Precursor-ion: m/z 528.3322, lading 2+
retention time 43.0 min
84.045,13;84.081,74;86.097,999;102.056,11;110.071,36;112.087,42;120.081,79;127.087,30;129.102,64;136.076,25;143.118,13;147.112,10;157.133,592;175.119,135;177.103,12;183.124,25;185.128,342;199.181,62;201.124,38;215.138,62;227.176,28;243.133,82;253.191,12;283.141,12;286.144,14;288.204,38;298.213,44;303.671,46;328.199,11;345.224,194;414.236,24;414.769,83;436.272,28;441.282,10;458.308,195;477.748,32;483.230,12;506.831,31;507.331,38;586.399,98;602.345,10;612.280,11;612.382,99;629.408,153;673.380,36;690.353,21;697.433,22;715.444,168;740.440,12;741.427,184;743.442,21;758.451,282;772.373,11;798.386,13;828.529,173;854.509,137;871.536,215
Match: ALIEK[+43.0058]LGLR
Reliability: high, 90%
Modified residues: carbamylation on K5; Elemental formula: C47H86N14O13; Calculated mass: 1054.6499 Da; Precursor mass error: -0.0 ppm; Explained intensity: 76%; Bond coverage: 7 of 8; Residues the ladder does not order: A1-L2
Identified fragments:
| m/z | ion |
|---|---|
| 175.12 | y(1) +R |
| 288.20 | y(2) +L |
| 345.22 | y(3) +G |
| 458.31 | y(4) +L |
| 629.41 | y(5) +K[+43.0058] |
| 758.45 | y(6) +E |
| 871.54 | y(7) +I |
| 436.27 | y(7)++ |
| 185.13 | b(2) +AL |
| 298.21 | b(3) +I |
| 441.28 | b(8)++ |
| 328.20 | y(3)-NH3 |
| 612.38 | y(5)-NH3 |
| 740.44 | y(6)-H2O |
| 741.43 | y(6)-NH3 |
| 854.51 | y(7)-NH3 |
| 157.13 | a(2) |
| 199.18 | internal LI-CO |
| 215.14 | internal IE-CO |
| 227.18 | internal LI |
| 243.13 | internal IE |
| 414.24 | internal IEK[+43.0058] |
| 84.05 | immonium E-H2O |
| 86.10 | immonium L/I |
| 102.06 | immonium E |
| 112.09 | immonium R-NH3 |

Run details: The sample was sourced from Burkholderia sp. H5.7(2011). Sample conditions: strain: SRS-46; genome: SAMN08567954; material: cells; treatment: untreated (no uranium); dose: 0 µM uranium; time: 1 day; medium: 4 M medium with 0.04% yeast extract. The proteins were cleaved with trypsin. Analysis was carried out on Q Exactive.